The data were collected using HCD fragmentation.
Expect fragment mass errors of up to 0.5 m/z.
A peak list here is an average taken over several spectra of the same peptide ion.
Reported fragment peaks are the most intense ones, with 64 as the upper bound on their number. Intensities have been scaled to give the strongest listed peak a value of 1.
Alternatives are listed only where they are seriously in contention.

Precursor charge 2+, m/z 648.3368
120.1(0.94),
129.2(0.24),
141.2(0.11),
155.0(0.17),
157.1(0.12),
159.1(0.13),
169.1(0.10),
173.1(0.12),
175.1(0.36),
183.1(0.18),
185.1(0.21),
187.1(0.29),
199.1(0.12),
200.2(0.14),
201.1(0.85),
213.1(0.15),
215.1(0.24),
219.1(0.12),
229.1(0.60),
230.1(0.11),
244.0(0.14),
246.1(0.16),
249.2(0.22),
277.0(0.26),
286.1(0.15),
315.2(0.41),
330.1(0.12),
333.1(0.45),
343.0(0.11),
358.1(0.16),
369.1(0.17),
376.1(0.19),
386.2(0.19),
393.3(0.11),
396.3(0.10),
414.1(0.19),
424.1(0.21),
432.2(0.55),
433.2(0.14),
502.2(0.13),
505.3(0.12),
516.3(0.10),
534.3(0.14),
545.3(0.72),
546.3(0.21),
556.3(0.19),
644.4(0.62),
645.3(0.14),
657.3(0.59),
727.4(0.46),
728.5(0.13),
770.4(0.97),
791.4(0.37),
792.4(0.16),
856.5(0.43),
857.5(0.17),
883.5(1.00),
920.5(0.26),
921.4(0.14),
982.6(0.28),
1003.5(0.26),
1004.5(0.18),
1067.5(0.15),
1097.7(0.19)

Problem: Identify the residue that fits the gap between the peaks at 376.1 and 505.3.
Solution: Spacing 129.2 -> glutamate (E), residue mass 129.0.

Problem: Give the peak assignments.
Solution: [(175.1, "y1"), (246.1, "y2"), (333.1, "y3"), (432.2, "y4"), (545.3, "y5"), (644.4, "y6"), (791.4, "y7"), (396.3, "y7 2+"), (920.5, "y8"), (1067.5, "y9"), (534.3, "y9 2+"), (229.1, "b2"), (376.1, "b3"), (505.3, "b4"), (157.1, "y1-H2O"), (315.2, "y3-H2O"), (358.1, "b3-H2O"), (201.1, "a2"), (120.1, "imm(F)"), (433.2, "y4 iso1"), (546.3, "y5 iso1"), (645.3, "y6 iso1"), (792.4, "y7 iso1"), (921.4, "y8 iso1")]

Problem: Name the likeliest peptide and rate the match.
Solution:
#1 DLFEM[Oxidation]VIVSAR | firm, 99%

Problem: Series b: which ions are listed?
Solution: b2, b3 and b4.

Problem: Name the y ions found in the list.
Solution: y1, y2, y3, y4, y5, y6, y7, y8 and y9.

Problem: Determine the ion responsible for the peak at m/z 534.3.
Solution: m/z 534.3 is labelled y9 2+, which refers to the last 9 residues (FEMVIVSAR), charge 2+.